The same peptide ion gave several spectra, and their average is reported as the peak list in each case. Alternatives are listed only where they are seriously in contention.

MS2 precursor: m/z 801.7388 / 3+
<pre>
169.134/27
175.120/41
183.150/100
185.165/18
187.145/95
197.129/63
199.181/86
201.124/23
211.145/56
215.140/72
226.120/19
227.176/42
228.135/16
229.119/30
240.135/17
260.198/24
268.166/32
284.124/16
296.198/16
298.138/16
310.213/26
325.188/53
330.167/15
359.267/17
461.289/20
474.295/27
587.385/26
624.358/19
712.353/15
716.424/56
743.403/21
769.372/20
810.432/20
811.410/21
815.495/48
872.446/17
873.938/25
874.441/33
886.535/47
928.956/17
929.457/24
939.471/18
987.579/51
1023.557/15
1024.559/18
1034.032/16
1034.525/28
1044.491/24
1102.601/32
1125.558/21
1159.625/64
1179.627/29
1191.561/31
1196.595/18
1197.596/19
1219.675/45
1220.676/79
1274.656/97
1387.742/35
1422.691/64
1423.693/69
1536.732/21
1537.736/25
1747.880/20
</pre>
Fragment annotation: 461.289 y3; 624.358 y4; 810.432 y5; 939.471 y6; 1125.558 y7; 1196.595 y8; 1422.691 y10; 1537.736 y11; 769.372 y11++; 1747.880 y13; 874.441 y13++; 227.176 b2; 199.181 a2; 1197.596 y8 isotope; 1423.693 y10 isotope
Match: ILGSVGEPIN[+0.9840]PEAWEWYWKK, probability 99%
Modifications: deamidation on N10
Theoretical neutral mass: 2402.1947 Da
Bond coverage: 10 of 19
Protein: Acetyl-coenzyme A synthetase (acs, P27550)
Position in protein: 382-401
Residues the ladder does not order: G3-E7, P8-I9, P11-E12, W18-K20

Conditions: Sample organism: Escherichia coli. Fragmentation used: HCD.